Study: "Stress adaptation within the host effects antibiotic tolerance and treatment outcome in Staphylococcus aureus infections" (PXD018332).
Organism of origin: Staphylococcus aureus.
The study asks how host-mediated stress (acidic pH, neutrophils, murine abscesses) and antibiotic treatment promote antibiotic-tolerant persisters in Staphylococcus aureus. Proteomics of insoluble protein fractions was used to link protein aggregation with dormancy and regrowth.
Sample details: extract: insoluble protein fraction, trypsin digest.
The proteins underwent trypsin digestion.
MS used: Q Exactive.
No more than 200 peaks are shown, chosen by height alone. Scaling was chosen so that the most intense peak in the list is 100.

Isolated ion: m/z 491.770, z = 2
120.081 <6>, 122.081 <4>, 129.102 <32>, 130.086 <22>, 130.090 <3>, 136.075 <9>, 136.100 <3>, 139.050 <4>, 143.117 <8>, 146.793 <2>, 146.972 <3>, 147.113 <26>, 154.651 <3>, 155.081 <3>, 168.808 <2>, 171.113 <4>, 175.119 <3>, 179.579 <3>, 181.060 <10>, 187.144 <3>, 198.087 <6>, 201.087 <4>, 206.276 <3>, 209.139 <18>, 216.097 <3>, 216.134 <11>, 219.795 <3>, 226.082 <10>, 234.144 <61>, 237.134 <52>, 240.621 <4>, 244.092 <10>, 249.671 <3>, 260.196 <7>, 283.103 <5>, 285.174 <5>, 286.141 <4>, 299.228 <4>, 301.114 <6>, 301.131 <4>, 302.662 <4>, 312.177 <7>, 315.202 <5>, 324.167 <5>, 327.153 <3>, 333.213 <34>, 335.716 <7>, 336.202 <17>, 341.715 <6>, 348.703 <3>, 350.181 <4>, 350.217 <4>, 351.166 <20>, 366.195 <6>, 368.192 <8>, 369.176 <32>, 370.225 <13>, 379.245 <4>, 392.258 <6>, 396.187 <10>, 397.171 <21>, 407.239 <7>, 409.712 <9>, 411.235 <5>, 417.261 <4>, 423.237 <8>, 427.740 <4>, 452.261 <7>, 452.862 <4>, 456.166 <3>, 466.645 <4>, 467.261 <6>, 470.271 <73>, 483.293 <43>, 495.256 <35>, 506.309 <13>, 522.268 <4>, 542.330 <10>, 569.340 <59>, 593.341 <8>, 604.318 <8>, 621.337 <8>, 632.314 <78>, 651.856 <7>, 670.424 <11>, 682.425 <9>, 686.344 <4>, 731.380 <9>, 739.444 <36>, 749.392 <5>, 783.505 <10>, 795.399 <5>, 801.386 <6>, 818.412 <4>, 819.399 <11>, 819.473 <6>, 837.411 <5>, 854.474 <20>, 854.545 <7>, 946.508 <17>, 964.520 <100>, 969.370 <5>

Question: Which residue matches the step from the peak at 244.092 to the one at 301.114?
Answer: They sit 57.022 apart, and that matches glycine (G) (residue mass 57.021).

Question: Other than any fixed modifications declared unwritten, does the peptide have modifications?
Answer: No reportable modification.

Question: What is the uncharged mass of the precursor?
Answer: The expression (m/z − 1.00728) × 2 evaluates to 981.525 Da.

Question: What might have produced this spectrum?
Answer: QDGLVHVSK
Estimated probability: 0.99

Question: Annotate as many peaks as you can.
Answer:
y1-H2O 129.102
y1-NH3 130.086
internal GL-CO 143.117
y1 147.113
internal GL 171.113
internal VH-CO 209.139
a2 216.097
y2-H2O 216.134
b2-H2O 226.082
y2 234.144
internal VH 237.134
b2 244.092
b3-H2O 283.103
y5 2+ 285.174
internal DGL 286.141
b3 301.114
y3-H2O 315.202
internal HVS 324.167
y3 333.213
internal VHV 336.202
y6 2+ 341.715
internal LVH 350.217
b7-H2O 2+ 366.195
y7 2+ 370.225
b4-H2O 396.187
b4-NH3 397.171
internal GLVH 407.239
b8-H2O 2+ 409.712
internal VHVS 423.237
y8 2+ 427.740
y4-H2O 452.261
y4 470.271
b5-H2O 495.256
y5 569.340
b6-H2O 632.314
y6 682.425
b7-H2O 731.380
y7 739.444
b7 749.392
b8-H2O 818.412
b8-NH3 819.399
y8 854.474
Likely also present: EAIKNPAIK (2+, m/z 492.30): b2 201.087, y2 260.196, y5 542.330, y6 670.424, y7 783.505, y8 854.545